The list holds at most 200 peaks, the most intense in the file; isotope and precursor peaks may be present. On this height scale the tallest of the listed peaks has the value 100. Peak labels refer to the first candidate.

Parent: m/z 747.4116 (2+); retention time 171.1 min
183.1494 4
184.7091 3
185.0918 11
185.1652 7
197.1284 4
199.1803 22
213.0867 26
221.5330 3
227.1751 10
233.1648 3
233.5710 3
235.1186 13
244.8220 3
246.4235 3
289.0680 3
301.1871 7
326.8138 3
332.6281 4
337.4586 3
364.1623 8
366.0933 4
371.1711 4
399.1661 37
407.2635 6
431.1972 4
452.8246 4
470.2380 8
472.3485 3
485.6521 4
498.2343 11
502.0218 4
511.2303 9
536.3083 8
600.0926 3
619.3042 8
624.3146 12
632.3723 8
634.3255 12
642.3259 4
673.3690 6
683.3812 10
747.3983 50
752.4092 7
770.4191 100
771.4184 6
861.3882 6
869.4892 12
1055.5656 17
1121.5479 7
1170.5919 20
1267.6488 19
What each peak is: 185.0918: int. PD-CO, 197.1284: int. VP, 199.1803: a2, 213.0867: int. PD, 227.1751: b2, 235.1186: int. PH, 364.1623: int. PHE, 399.1661: int. PDW, 407.2635: y3, 498.2343: int. PDWV, 511.2303: int. PHEF, 536.3083: y4, 624.3146: int. PHEFL, 634.3255: y10(2+), 673.3690: y5, 752.4092: y6-H2O, 770.4191: y6, 771.4184: y6 iso1, 869.4892: y7, 1055.5656: y8, 1170.5919: y9, 1267.6488: y10
Possible identities: {"ILPDWVPHEFLK": "99%"}
PTMs: none
Precursor mass error: +0.5 ppm
Explained intensity: 67%
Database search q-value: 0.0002
Organism: Chlorobaculum tepidum
Neutral mass: 1492.809 Da
Residues whose order the peaks leave open: F10-K12

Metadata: Biological source: Chlorobaculum tepidum TLS. Sample conditions: material: whole cell lysate; time: 40 hours post incubation. The digestion used trypsin. Precursors were fragmented using HCD.